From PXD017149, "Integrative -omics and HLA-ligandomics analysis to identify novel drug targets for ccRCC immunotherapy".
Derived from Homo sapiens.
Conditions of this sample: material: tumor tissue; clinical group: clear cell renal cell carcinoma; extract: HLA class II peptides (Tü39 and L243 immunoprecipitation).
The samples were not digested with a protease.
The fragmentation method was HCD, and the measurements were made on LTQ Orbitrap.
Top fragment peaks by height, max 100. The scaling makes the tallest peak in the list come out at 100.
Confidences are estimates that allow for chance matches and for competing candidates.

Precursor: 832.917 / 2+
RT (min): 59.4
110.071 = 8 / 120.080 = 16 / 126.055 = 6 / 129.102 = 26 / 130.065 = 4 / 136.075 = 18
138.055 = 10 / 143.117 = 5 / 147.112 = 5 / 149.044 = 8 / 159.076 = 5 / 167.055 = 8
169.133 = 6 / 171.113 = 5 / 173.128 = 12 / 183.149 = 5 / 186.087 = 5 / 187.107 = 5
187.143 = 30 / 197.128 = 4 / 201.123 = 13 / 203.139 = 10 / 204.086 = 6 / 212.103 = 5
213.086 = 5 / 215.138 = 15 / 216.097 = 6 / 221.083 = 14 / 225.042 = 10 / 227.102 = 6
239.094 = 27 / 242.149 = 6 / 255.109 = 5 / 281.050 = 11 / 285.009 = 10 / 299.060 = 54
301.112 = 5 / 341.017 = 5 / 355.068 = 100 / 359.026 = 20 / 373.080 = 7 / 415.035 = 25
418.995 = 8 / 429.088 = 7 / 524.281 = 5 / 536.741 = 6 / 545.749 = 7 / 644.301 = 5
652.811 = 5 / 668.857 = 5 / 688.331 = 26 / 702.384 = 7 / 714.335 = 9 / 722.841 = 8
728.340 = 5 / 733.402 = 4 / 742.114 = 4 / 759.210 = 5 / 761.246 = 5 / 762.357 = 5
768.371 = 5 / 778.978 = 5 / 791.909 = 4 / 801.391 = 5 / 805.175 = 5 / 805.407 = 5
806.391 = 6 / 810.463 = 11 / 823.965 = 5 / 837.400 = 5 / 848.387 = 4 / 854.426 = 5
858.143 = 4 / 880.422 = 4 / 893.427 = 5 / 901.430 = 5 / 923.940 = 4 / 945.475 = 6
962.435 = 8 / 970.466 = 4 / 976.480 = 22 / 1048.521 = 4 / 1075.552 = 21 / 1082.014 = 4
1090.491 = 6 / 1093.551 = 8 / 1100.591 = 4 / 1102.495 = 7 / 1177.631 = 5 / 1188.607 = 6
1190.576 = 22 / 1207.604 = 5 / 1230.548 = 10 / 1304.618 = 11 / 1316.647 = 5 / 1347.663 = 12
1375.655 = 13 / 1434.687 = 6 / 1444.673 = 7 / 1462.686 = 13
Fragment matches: 203.139 = y2, 215.138 = b2, 733.402 = b6, 976.480 = b8, 1075.552 = b9, 1190.576 = b10, 1304.618 = b11, 652.811 = b11^2+, 1375.655 = b12, 688.331 = b12^2+, 1462.686 = b13, 197.128 = b2-H2O, 644.301 = b11-NH3^2+, 1444.673 = b13-H2O, 722.841 = b13-H2O^2+, 187.143 = a2, 1347.663 = a12, 1434.687 = a13, 301.112 = internal DNA, 120.080 = immonium F
Sequences that fit: {"TLQSFRQDVDNASLA": "99%"}
Modifications: none | Monoisotopic mass: 1663.8166 Da | Intensity explained: 26% | Bonds covered: 8 of 14 | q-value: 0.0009 | Organism: Homo sapiens | Observed mass: 1663.819 Da | Order not fixed by the main ion series: T1-L2, Q3-R6, Q7-D8, L14-A15